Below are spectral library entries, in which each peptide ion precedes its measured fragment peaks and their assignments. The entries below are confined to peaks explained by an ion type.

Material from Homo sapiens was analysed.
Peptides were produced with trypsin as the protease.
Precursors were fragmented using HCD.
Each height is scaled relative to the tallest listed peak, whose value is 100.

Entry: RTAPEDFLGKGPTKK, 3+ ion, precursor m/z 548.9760
120.082	31.6 "immonium F"
129.103	40.6 "y1-H2O"
130.087	13.0 "y1-NH3"
147.114	11.6 "y1"
155.082	3.3 "int. GP"
186.124	8.5 "int. GK"
199.109	3.5 "int. PT"
212.141	6.3 "int. TK-H2O"
227.104	2.0 "int. PE"
230.151	4.3 "int. TK"
256.130	6.3 "int. GPT"
257.199	1.9 "y2-H2O"
275.209	2.5 "y2"
301.200	2.2 "a3"
327.204	5.5 "int. PTK"
329.195	14.4 "b3"
342.131	5.9 "int. PED"
358.228	4.2 "y7^2"
384.226	8.3 "int. KGPT"
414.770	2.7 "y8^2"
473.312	5.6 "y4"
488.306	4.7 "y9^2"
512.322	7.0 "y5-H2O"
527.297	3.1 "a5"
530.332	20.6 "y5"
542.975	3.2 "precursor-H2O^3"
555.291	13.6 "b5"
586.808	2.1 "b11^2"
652.309	3.3 "b6-H2O"
653.293	5.4 "b6-NH3"
658.427	4.3 "y6"
670.318	100.0 "b6"
676.857	1.8 "b13-H2O^2"
697.440	7.6 "y7-H2O"
715.450	39.9 "y7"
740.902	1.8 "b14-H2O^2"
749.907	10.2 "b14^2"
789.396	3.2 "a7"
810.524	2.2 "y8-H2O"
817.388	40.3 "b7"
828.535	8.4 "y8"
902.479	7.2 "a8"
930.474	10.1 "b8"
987.497	10.0 "b9"
1115.590	7.0 "b10"
1172.611	2.4 "b11"
Chance of being right: 0.99

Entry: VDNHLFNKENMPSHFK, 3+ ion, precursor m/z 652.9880
110.072	32.7 "immonium H"
120.082	23.6 "immonium F"
129.103	75.2 "y1-H2O"
130.087	17.7 "y1-NH3"
147.113	39.7 "y1"
185.093	12.5 "int. PS"
215.104	9.3 "b2"
244.095	7.1 "int. EN"
252.111	8.2 "int. NH"
294.183	29.9 "y2"
431.244	12.1 "y3"
438.212	20.3 "a4"
466.208	13.8 "b4"
469.221	12.3 "int. PSHF"
518.273	9.6 "y4"
540.265	8.5 "b9-H2O^2"
540.769	8.9 "b9-H2O^2 M+1"
549.277	15.5 "b9^2"
551.297	12.9 "a5"
579.291	23.1 "b5"
581.623	10.6 "y14^3"
581.954	15.2 "y14^3 M+1"
597.315	10.3 "y5-H2O"
615.328	100.0 "y5"
647.312	28.5 "precursor-NH3^3"
663.302	8.2 "b11-NH3^2"
689.837	14.2 "y11^2"
726.360	16.2 "b6"
746.372	36.2 "y6"
814.907	5.5 "y13^2"
840.405	11.9 "b7"
860.412	44.9 "y7"
989.452	20.8 "y8"
Chance of being right: 0.99

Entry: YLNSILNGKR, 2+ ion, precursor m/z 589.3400
136.076	73.1 "immonium Y"
174.087	2.3 "int. NS-CO"
175.119	15.7 "y1"
202.082	6.8 "int. NS"
228.133	4.3 "int. LN"
249.159	100.0 "a2"
277.154	34.0 "b2"
297.155	7.1 "int. LNS-H2O"
315.166	7.4 "int. LNS"
350.726	1.7 "y6^2"
360.235	24.2 "y3"
391.197	10.9 "b3"
394.241	3.0 "y7^2"
428.250	2.3 "int. LNSI"
442.261	1.8 "y8-H2O^2"
442.751	5.6 "y8-NH3^2"
450.233	2.8 "a4"
451.263	13.6 "y8^2"
457.250	4.3 "y4-NH3"
460.216	11.0 "b4-H2O"
474.278	13.2 "y4"
478.229	8.0 "b4"
499.292	3.3 "y9-NH3^2"
507.807	7.3 "y9^2"
570.335	5.3 "y5-NH3"
573.303	4.9 "b5-H2O"
580.827	5.9 "precursor-NH3^2"
587.361	39.0 "y5"
683.419	1.8 "y6-NH3"
700.446	15.3 "y6"
770.455	2.7 "y7-NH3"
787.476	26.6 "y7"
883.507	2.6 "y8-H2O"
884.494	14.4 "y8-NH3"
901.520	64.7 "y8"
997.578	2.5 "y9-NH3"
1014.602	6.2 "y9"
Chance of being right: 0.99

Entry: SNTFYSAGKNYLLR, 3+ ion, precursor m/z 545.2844
120.082	43.0 "immonium F"
136.076	55.7 "immonium Y"
158.093	8.0 "y1-NH3"
175.120	56.2 "y1"
185.056	28.4 "b2-NH3"
186.124	26.7 "int. GK"
202.083	54.9 "b2"
221.129	46.0 "int. TF-CO"
223.108	12.5 "int. YS-CO"
231.114	11.1 "int. TF-H2O"
233.093	14.0 "int. YS-H2O"
249.124	20.8 "int. TF"
251.103	7.7 "int. YS"
271.177	8.5 "y2-NH3"
283.145	27.8 "int. FY-CO"
285.120	18.0 "b3-H2O"
286.103	8.5 "b3-NH3"
288.204	25.7 "y2"
303.131	10.3 "b3"
311.140	7.9 "int. FY"
401.289	37.5 "y3"
403.750	7.6 "y6^2"
467.779	23.5 "y8^2"
502.782	9.4 "y9-NH3^2"
511.295	65.3 "y9^2"
564.353	57.1 "y4"
583.823	8.4 "y10-H2O^2"
584.317	11.3 "y10-NH3^2"
592.827	62.3 "y10^2"
661.368	12.3 "y5-NH3"
666.362	20.8 "y11^2"
678.396	100.0 "y5"
716.886	21.3 "y12^2"
806.495	16.3 "y6"
863.514	77.7 "y7"
934.551	49.7 "y8"
1021.583	68.4 "y9"
1184.645	23.3 "y10"
Chance of being right: 0.99

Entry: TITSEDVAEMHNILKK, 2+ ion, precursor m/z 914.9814
129.103	32.2 "y1-H2O"
130.087	6.2 "y1-NH3"
147.114	10.5 "y1"
171.077	7.8 "int. TS-H2O"
187.145	100.0 "a2"
189.087	7.3 "int. TS"
215.140	51.9 "b2"
242.187	9.4 "int. LK"
275.209	25.9 "y2"
298.177	6.1 "b3-H2O"
316.188	19.5 "b3"
332.111	7.1 "int. SED"
385.209	9.3 "b4-H2O"
388.293	18.9 "y3"
433.158	31.0 "int. TSED"
496.238	6.9 "int. MHNI"
501.378	7.1 "y4"
514.250	6.9 "b5-H2O"
591.842	5.6 "y10^2"
615.421	17.8 "y5"
629.275	10.8 "b6-H2O"
647.292	15.5 "b6"
713.875	8.8 "y12^2"
728.353	8.8 "b7-H2O"
748.380	5.2 "y13-H2O^2"
752.480	23.8 "y6"
757.389	16.6 "y13^2"
798.910	10.3 "y14-H2O^2"
799.400	13.3 "y14-NH3^2"
807.915	94.5 "y14^2"
883.523	31.4 "y7"
905.977	19.3 "precursor-H2O^2"
994.560	5.9 "y8-H2O"
1012.563	37.8 "y8"
1083.601	74.4 "y9"
1182.674	29.1 "y10"
1214.541	6.8 "b11"
1280.666	7.4 "y11-NH3"
1297.699	30.2 "y11"
1426.729	15.6 "y12"
1441.668	11.7 "b13"
1513.767	23.5 "y13"
1554.751	19.3 "b14"
1614.823	37.5 "y14"
Chance of being right: 0.99